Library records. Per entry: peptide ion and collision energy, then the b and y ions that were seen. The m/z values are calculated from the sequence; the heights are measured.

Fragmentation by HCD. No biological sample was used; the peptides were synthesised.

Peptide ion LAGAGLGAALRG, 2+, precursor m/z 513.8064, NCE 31
<pre>
185.13|35 "b2"
232.14|3 "y2"
242.15|36 "b3"
313.19|7 "b4"
329.21|1 "y7++"
345.22|4 "y3"
357.72|1 "y8++"
370.21|17 "b5"
393.24|2 "y9++"
416.26|10 "y4"
421.75|2 "y10++"
457.26|4 "y11++"
483.29|6 "b6"
487.30|13 "y5"
544.32|100 "y6"
657.40|19 "y7"
714.43|69 "y8"
785.46|13 "y9"
842.48|84 "y10"
913.52|23 "y11"
</pre>

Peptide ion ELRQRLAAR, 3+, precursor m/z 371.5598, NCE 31
<pre>
175.12|67 "y1"
246.16|32 "y2"
293.69|20 "y5++"
317.19|100 "y3"
342.20|18 "b5++"
357.72|65 "y6++"
398.74|9 "b6++"
399.24|17 "b3"
430.28|71 "y4"
434.26|12 "b7++"
469.78|17 "b8++"
</pre>

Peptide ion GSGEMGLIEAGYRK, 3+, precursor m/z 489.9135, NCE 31
<pre>
145.06|53 "b2"
147.11|8 "y1"
202.08|4 "b3"
262.15|8 "y4++"
297.67|15 "y5++"
303.21|5 "y2"
331.12|7 "b4"
362.19|9 "y6++"
418.73|31 "y7++"
462.17|2 "b5"
475.28|14 "y8++"
503.79|75 "y9++"
523.30|47 "y4"
569.31|85 "y10++"
594.34|72 "y5"
632.27|2 "b7"
633.83|17 "y11++"
662.34|65 "y12++"
723.38|100 "y6"
836.46|50 "y7"
949.55|6 "y8"
1006.57|19 "y9"
1137.61|4 "y10"
</pre>

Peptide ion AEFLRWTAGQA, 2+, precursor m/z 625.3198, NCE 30
<pre>
201.09|100 "b2"
218.11|14 "y2"
275.14|16 "y3"
346.17|10 "y4"
348.16|21 "b3"
447.22|3 "y5"
452.74|6 "b7++"
488.26|7 "b8++"
516.77|10 "b9++"
525.28|8 "y9++"
580.80|4 "b10++"
617.34|26 "b5"
789.40|20 "y7"
803.42|14 "b6"
902.48|17 "y8"
904.47|40 "b7"
975.50|62 "b8"
1032.53|62 "b9"
1049.55|32 "y9"
1160.58|3 "b10"
</pre>

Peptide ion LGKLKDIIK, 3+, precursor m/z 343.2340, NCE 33
<pre>
147.11|100 "y1"
171.11|8 "b2"
187.14|4 "y3++"
206.65|2 "b4++"
260.20|34 "y2"
299.21|28 "b3"
328.21|5 "b6++"
373.28|14 "y3"
412.29|12 "b4"
457.81|20 "y8++"
488.31|24 "y4"
540.39|4 "b5"
616.40|30 "y5"
655.41|34 "b6"
729.49|44 "y6"
768.50|13 "b7"
</pre>

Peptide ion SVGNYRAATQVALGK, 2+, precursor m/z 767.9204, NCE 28
<pre>
147.11|27 "y1"
187.11|11 "b2"
204.13|100 "y2"
244.13|2 "b3"
317.22|59 "y3"
358.17|3 "b4"
388.26|46 "y4"
487.32|13 "y5"
521.24|2 "b5"
524.76|39 "b10++"
574.30|41 "b11++"
609.81|36 "b12++"
615.38|4 "y6"
646.36|2 "y12++"
666.36|7 "b13++"
674.87|19 "y13++"
677.34|5 "b6"
694.87|3 "b14++"
716.43|5 "y7"
724.40|2 "y14++"
748.37|4 "b7"
787.47|4 "y8"
819.41|9 "b8"
858.50|5 "y9"
920.46|10 "b9"
1048.52|28 "b10"
1147.59|33 "b11"
1177.67|2 "y11"
1218.62|60 "b12"
1331.71|52 "b13"
1348.73|3 "y13"
1388.73|18 "b14"
</pre>

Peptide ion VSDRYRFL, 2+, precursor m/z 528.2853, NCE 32
<pre>
187.11|22 "b2"
279.17|14 "y2"
377.72|100 "y5++"
389.20|62 "b6++"
435.24|9 "y6++"
458.24|11 "b4"
462.74|22 "b7++"
478.75|16 "y7++"
598.33|23 "y4"
621.30|7 "b5"
</pre>

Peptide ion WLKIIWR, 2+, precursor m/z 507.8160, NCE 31
<pre>
175.12|9 "y1"
294.19|2 "y4++"
300.17|14 "b2"
358.23|19 "y5++"
361.20|10 "y2"
414.78|8 "y6++"
428.27|4 "b3"
474.28|30 "y3"
541.35|7 "b4"
587.37|62 "y4"
715.46|100 "y5"
828.55|31 "y6"
</pre>